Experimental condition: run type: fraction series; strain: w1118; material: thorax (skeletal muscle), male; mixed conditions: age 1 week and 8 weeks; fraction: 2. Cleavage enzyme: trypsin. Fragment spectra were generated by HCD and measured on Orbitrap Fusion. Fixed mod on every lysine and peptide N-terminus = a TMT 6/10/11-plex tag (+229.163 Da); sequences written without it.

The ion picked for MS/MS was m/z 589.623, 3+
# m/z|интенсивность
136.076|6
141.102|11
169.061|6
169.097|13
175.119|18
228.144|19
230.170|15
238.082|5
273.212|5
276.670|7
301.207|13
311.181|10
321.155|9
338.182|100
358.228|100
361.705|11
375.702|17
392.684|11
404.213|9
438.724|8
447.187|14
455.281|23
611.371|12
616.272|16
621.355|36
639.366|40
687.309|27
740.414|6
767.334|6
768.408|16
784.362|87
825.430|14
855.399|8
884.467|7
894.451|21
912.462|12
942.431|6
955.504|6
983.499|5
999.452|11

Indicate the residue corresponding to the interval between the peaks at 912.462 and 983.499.
Measured gap 71.037 versus residue mass 71.037: a match to alanine (A).

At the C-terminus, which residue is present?
Arginine (R)

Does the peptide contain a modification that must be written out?
Modifications to report: none.

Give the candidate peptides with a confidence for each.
{"AGPPSEGSAPAYDYR": "confident"}

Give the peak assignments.
136.076 (Y immonium), 141.102 (AP-CO internal), 169.097 (AP internal), 175.119 (y_1), 230.170 (cleaved tag), 273.212 (a_1), 301.207 (b_1), 321.155 (y_2-NH3), 338.182 (y_2), 358.228 (b_2), 392.684 (y_6++), 447.187 (PAYD internal), 455.281 (b_3), 611.371 (a_5), 616.272 (y_4), 621.355 (b_5-H2O), 639.366 (b_5), 687.309 (y_5), 740.414 (a_6), 767.334 (y_6-NH3), 768.408 (b_6), 784.362 (y_6), 825.430 (b_7), 855.399 (y_7), 884.467 (a_8), 894.451 (b_8-H2O), 912.462 (b_8), 942.431 (y_8), 955.504 (a_9), 983.499 (b_9), 999.452 (y_9)

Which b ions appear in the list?
b1, b2, b3, b5, b6, b7, b8 and b9.

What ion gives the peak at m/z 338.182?
m/z 338.182 is assigned as y_2, that is, the last 2 residues (YR), charge 1+.

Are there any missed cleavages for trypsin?
No, none.